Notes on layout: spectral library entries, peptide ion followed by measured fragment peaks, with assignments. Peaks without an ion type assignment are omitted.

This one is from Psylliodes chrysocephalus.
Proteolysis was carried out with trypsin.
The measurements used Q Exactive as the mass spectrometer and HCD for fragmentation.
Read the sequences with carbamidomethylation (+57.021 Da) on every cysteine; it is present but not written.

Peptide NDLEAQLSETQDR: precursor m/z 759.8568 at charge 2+
175.119 32 y1
200.103 8 internal AQ
201.124 5 internal LS
202.083 15 a2
215.139 6 internal LE-CO
229.118 7 internal DL
230.077 92 b2
243.133 20 internal LE
290.145 8 y2
311.134 6 internal EAQ-H2O
314.171 11 internal LEA
315.167 13 a3
325.150 10 b3-H2O
326.134 12 b3-NH3
329.144 5 internal EAQ
343.161 89 b3
358.162 7 internal DLE
418.206 9 y3
442.233 5 internal LEAQ
444.208 6 a4
454.193 6 b4-H2O
455.176 8 b4-NH3
472.203 35 b4
519.253 26 y4
525.230 4 b5-H2O
526.214 5 b5-NH3
543.240 14 b5
648.295 22 y5
654.277 5 b6-NH3
671.302 9 b6
717.316 5 y6-H2O
735.327 98 y6
750.848 5 precursor-H2O++
784.381 7 b7
848.411 77 y7
958.461 7 y8-H2O
959.444 13 y8-NH3
976.469 55 y8
1047.506 100 y9
1158.536 8 y10-H2O
1176.549 67 y10
1289.636 12 y11
Estimated confidence: secure, 99%

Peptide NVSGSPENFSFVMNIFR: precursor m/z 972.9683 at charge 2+
175.119 8 y1
186.124 74 a2
197.092 4 b2-NH3
199.108 6 internal PE-CO
214.119 54 b2
227.103 11 internal PE
228.134 5 internal NI
232.093 7 internal SGS
244.129 3 internal VSG
283.140 6 b3-H2O
284.122 3 b3-NH3
301.150 10 b3
322.187 15 y2
340.161 6 b4-H2O
341.145 21 b4-NH3
358.172 6 b4
417.210 8 a5
427.193 7 b5-H2O
428.177 9 b5-NH3
435.272 7 y3
445.204 15 b5
488.215 7 internal PENF
549.315 14 y4
575.246 4 internal PENFS
680.355 31 y5
741.867 5 y12-H2O++
742.360 8 y12-NH3++
750.869 37 y12++
779.423 21 y6
785.374 4 y13-H2O++
794.385 4 y13++
926.492 23 y7
1013.524 50 y8
1160.592 27 y9
1274.637 27 y10
1403.678 9 y11
1483.704 5 y12-NH3
1500.733 100 y12
1587.766 10 y13
1644.783 19 y14
1713.804 3 y15-H2O
1714.795 4 y15-NH3
1731.819 27 y15
Estimated confidence: secure, 99%